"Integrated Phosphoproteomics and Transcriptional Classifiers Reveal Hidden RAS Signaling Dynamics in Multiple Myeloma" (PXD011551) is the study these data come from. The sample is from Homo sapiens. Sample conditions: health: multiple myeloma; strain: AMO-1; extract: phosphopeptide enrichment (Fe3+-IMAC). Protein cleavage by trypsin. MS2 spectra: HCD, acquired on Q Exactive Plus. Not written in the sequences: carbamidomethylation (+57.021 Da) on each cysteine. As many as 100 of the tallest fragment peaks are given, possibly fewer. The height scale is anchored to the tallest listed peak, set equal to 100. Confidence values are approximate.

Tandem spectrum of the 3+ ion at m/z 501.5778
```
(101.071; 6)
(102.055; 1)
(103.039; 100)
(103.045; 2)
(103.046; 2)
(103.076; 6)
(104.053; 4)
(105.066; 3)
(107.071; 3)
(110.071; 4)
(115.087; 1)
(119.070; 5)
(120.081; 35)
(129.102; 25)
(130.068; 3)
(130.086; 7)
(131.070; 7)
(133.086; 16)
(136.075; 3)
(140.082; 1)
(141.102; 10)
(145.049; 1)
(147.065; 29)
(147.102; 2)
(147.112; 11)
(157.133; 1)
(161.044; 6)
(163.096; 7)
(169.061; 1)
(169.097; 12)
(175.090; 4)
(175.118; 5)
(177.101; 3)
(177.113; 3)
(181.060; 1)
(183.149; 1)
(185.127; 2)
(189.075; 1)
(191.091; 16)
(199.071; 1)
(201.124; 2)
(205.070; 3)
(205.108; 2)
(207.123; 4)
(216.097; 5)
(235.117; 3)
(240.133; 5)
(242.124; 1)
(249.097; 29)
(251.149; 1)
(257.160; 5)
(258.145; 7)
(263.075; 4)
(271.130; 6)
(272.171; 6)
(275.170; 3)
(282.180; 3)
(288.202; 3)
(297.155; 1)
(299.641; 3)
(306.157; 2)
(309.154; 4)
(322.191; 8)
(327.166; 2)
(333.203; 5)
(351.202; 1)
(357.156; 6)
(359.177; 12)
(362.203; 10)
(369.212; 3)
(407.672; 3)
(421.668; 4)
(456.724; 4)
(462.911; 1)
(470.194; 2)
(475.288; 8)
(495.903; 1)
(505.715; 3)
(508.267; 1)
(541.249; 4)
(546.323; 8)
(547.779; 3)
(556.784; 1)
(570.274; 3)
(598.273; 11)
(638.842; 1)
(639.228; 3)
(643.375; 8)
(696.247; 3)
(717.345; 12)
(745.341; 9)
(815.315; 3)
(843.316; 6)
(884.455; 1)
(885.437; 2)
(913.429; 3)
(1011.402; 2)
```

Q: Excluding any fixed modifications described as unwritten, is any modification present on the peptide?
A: Yes, it carries phosphorylation on S3.

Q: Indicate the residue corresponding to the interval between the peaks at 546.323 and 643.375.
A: A difference of 97.052 is observed; it matches proline (P), residue mass 97.053.

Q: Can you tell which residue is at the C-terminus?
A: Lysine, written K.

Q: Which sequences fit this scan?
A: QGS(ph)FRGFPALSQK
Match confidence: high, 99%

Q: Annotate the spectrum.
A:
101.071  a1
120.081  imm F
129.102  y1-H2O
130.086  y1-NH3
147.112  y1
169.061  b2-NH3
257.160  y2-H2O
258.145  y2-NH3
275.170  y2
282.180  int PAL
322.191  y6(2+)
362.203  y3
369.212  int PALS
421.668  b7-H2O(2+)
470.194  b8-H2O(2+)
475.288  y4
495.903  prec-NH3(3+)
505.715  b9-H2O(2+)
508.267  int FRGF
546.323  y5
638.842  y12-H3PO4(2+)
639.228  b5-NH3
643.375  y6
696.247  b6-NH3
843.316  b7-NH3
1011.402  b9-NH3